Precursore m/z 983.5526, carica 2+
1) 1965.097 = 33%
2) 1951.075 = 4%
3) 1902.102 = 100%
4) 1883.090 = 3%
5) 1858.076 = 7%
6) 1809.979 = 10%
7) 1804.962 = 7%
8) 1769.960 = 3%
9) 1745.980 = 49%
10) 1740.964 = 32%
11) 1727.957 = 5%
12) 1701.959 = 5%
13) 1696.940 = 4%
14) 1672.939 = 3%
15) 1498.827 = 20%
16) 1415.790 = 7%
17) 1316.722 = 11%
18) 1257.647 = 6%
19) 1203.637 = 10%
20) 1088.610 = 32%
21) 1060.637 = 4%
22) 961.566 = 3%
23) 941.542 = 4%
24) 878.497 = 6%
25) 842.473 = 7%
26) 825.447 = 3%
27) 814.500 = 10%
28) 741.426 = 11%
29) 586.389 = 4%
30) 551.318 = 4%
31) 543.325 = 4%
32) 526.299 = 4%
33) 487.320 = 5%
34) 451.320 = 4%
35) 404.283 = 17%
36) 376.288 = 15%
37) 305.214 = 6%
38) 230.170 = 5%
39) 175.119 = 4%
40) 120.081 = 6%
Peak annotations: 175.12: y1, 543.33: y5, 741.43: y7, 842.47: y8, 941.54: y9, 1088.61: y10, 1203.64: y11, 1316.72: y12, 1415.79: y13, 404.28: b1, 551.32: b2, 878.50: b5, 526.30: y5-NH3, 825.45: y8-NH3, 1498.83: y14-CH4SO, 487.32: b2-CH4SO, 586.39: b3-CH4SO, 814.50: b5-CH4SO, 961.57: b6-CH4SO, 1060.64: b7-CH4SO, 1672.94: b13-H2O, 376.29: a1, 120.08: imm F, 305.21: tag ion
Suggested sequence: (+304.21)-VM(+15.99)VLDFVTPTPLGTR (99%)
PTMs: a TMTpro tag on the N-terminus and oxidation on M2; Precursor mass error: -1.2 ppm; Intensity explained: 42%; Order not shown by the fragments: P9-T10, P11-T14

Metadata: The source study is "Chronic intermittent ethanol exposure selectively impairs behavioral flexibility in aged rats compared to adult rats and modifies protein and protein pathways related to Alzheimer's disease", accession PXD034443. The origin of the sample is Rattus norvegicus. Proteins were proteolysed with trypsin. Measurements were performed with Q Exactive HF as the instrument.